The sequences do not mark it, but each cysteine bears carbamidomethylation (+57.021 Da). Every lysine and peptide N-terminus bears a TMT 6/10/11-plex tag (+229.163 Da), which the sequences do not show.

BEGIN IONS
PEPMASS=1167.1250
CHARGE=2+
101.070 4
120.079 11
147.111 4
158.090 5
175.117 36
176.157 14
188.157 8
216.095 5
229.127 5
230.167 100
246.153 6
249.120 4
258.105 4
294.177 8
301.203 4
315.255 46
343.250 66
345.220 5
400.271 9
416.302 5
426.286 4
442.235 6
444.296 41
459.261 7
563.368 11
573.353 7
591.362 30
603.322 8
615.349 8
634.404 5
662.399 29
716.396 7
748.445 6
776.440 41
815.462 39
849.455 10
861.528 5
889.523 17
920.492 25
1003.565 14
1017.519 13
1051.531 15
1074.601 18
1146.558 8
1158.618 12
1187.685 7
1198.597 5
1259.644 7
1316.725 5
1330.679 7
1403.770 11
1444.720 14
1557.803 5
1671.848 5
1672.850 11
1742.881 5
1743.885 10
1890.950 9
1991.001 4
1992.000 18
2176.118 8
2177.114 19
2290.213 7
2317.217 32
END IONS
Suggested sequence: ITFANINALESDVTGVNVAR 0.99
Formula: C99[13C]4H170N27[15N]O33 | Calculated mass: 2332.2590 Da | Mass error: -10.1 ppm | Explained intensity: 74% | Order not fixed by the main ion series: S11-D12, G15-V16
Assigned peaks: [(175.117, "y1 +R"), (246.153, "y2 +A"), (345.220, "y3 +V"), (459.261, "y4 +N"), (615.349, "y6 +GV"), (716.396, "y7 +T"), (815.462, "y8 +V"), (1017.519, "y10 +SD"), (1146.558, "y11 +E"), (1259.644, "y12 +L"), (1330.679, "y13 +A"), (1444.720, "y14 +N"), (1557.803, "y15 +I"), (1671.848, "y16 +N"), (1742.881, "y17 +A"), (1991.001, "y19 +TF"), (343.250, "b1 +I"), (444.296, "b2 +T"), (591.362, "b3 +F"), (662.399, "b4 +A"), (776.440, "b5 +N"), (889.523, "b6 +I"), (1003.565, "b7 +N"), (1074.601, "b8 +A"), (1187.685, "b9 +L"), (1316.725, "b10 +E"), (158.090, "y1-NH3"), (229.127, "y2-NH3"), (442.235, "y4-NH3"), (426.286, "b2-H2O"), (573.353, "b3-H2O"), (315.255, "a1"), (416.302, "a2"), (563.368, "a3"), (634.404, "a4"), (748.445, "a5"), (861.528, "a6"), (1158.618, "precursor-NH3 2+"), (249.120, "int(TF)"), (120.079, "F immonium"), (230.167, "cleaved tag"), (1743.885, "y17 iso1")]

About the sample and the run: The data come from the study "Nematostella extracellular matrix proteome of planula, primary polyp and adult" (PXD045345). Species of origin: Nematostella vectensis. Conditions of this sample: material: decellularized mesoglea (extracellular matrix). Protein cleavage by trypsin. What were the spectra measured on? Q Exactive.